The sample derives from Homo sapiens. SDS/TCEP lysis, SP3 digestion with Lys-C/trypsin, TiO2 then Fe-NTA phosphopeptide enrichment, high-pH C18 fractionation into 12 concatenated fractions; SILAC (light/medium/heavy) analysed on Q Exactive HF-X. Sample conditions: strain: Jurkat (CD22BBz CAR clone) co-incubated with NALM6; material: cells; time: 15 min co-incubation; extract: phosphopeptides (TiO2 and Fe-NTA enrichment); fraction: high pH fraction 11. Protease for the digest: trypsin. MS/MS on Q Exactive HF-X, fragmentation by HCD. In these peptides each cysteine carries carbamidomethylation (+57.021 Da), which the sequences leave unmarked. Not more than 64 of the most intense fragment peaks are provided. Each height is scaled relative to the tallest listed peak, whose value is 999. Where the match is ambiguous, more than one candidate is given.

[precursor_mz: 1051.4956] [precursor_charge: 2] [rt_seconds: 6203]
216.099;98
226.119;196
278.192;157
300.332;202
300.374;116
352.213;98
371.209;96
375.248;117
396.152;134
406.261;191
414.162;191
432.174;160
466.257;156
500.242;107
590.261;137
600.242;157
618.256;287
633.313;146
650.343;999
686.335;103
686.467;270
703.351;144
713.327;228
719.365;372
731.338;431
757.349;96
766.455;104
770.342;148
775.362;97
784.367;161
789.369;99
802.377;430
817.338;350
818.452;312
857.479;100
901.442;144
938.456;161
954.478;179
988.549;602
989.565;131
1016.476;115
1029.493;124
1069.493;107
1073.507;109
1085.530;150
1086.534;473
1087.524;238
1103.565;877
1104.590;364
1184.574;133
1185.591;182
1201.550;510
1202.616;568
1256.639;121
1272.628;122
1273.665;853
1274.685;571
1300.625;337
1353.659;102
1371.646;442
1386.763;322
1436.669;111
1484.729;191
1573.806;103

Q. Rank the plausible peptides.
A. AGSSEWLAVDGLVS(ph)PSNNSK(+4) 99%

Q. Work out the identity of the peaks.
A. 352.213: y(3); 466.257: y(4); 650.343: y(6); 817.338: y(7); 1029.493: y(9); 1086.534: y(10); 1201.550: y(11); 1300.625: y(12); 1371.646: y(13); 686.335: y(13)++; 1484.729: y(14); 216.099: b(3); 432.174: b(5); 618.256: b(6); 731.338: b(7); 802.377: b(8); 901.442: b(9); 1016.476: b(10); 1073.507: b(11); 633.313: y(6)-NH3; 719.365: y(7)-H3PO4; 988.549: y(10)-H3PO4; 1069.493: y(10)-NH3; 1103.565: y(11)-H3PO4; 1202.616: y(12)-H3PO4; 1273.665: y(13)-H3PO4; 1353.659: y(13)-H2O; 1386.763: y(14)-H3PO4; 414.162: b(5)-H2O; 600.242: b(6)-H2O; 713.327: b(7)-H2O; 784.367: b(8)-H2O; 590.261: a(6); 371.209: int(WLA)

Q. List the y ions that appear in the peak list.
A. y3, y4, y6, y7, y9, y10, y11, y12, y13 and y14.